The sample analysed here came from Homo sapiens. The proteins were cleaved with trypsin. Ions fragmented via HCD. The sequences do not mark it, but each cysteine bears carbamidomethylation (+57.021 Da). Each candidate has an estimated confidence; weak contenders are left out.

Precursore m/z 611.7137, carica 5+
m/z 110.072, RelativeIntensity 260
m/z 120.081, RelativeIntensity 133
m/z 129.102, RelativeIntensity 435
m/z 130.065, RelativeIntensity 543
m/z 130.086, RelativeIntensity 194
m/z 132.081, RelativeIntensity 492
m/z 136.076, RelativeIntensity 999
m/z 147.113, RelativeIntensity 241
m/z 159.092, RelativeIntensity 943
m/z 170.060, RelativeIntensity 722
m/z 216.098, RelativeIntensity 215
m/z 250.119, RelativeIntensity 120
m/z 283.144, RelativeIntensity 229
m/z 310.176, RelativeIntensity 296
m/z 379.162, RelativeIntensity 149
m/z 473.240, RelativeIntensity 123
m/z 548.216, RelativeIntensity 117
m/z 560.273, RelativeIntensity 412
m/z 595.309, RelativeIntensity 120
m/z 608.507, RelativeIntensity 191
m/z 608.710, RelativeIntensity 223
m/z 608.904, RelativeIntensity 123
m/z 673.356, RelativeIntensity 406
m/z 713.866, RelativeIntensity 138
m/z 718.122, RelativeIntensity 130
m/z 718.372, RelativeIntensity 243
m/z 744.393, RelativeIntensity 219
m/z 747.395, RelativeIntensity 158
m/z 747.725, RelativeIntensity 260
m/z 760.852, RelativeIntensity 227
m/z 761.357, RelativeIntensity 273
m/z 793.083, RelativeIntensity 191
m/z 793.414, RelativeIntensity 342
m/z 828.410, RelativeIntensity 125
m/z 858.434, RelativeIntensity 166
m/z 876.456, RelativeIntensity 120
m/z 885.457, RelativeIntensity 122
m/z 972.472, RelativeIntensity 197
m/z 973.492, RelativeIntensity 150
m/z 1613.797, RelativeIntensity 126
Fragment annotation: 136.08 -> Imm-Y | 159.09 -> Imm-W | 129.10 -> y1-H2O | 560.27 -> y4 | 673.36 -> y5 | 793.41 -> y19(3+) isotope | 310.18 -> y2 | 747.73 -> y18(3+) isotope | 110.07 -> Imm-H | 147.11 -> y1 | 744.39 -> y6 | 216.10 -> internal TN | 972.47 -> y8 | 130.09 -> y1-NH3 | 793.08 -> y19(3+) | 858.43 -> y7 | 747.40 -> y18(3+) | 379.16 -> internal TNY | 473.24 -> y3 | 548.22 -> b4-NH3
Best hit: WTNYIHGWQDRWVVLKNNALSYYK (fairly confident)
Modifications: none; Formula: C145H204N38O36; Calculated mass: 3053.5300 Da; Error: +0.7 ppm; Matched intensity: 58%; Cleavages seen: 10 of 23; Protein's organism: Homo sapiens; Residues the ladder does not order: W1-I5, G7-K16